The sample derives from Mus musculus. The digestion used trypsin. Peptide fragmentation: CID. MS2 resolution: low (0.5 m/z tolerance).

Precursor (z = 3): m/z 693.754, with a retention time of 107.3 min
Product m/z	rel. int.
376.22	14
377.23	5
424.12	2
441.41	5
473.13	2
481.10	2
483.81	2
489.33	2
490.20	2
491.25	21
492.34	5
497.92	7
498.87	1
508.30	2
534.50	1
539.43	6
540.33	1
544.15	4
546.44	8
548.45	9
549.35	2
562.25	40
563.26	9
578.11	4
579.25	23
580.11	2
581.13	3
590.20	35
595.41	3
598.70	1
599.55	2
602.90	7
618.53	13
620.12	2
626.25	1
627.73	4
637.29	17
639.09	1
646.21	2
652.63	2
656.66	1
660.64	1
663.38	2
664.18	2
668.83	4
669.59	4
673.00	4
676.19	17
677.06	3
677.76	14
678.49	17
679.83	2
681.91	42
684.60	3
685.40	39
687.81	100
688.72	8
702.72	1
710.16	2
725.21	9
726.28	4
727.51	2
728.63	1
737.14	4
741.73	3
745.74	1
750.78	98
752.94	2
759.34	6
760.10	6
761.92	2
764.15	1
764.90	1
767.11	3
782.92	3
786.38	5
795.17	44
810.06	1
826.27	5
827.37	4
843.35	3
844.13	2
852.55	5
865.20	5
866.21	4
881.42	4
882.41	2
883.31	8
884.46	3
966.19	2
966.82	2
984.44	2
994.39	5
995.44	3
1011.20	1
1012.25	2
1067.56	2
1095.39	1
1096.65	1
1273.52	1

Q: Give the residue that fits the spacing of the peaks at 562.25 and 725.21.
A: Taking the difference yields 162.96, in agreement with tyrosine (Y), residue mass 163.06.

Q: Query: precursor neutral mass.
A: It is 2078.240 Da, since (m/z − 1.00728) × 3 gives that value.

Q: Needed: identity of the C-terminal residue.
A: Residue: lysine (K).

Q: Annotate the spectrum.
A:
- 376.22: y1 +K(+229.16)
- 491.25: y2 +D
- 562.25: y3 +A
- 725.21: y4 +Y
- 883.31: y6 +GT
- 497.92: b7++
- 548.45: b8++ +T
- 677.76: b11++ +TGT
- 795.17: b13++ +YA
- 852.55: b14++ +D
- 618.53: b10-H2O++
- 687.81: parent-H2O+++
- 492.34: y2 isotope
- 563.26: y3 isotope
- 726.28: y4 isotope
- 884.46: y6 isotope

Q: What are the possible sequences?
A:
  (+229.16)-LLQILAITTGTYADK(+229.16): 99%

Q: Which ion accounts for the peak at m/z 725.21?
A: m/z 725.21 is identified as y4, representing the last 4 residues (YADK), charge 1+.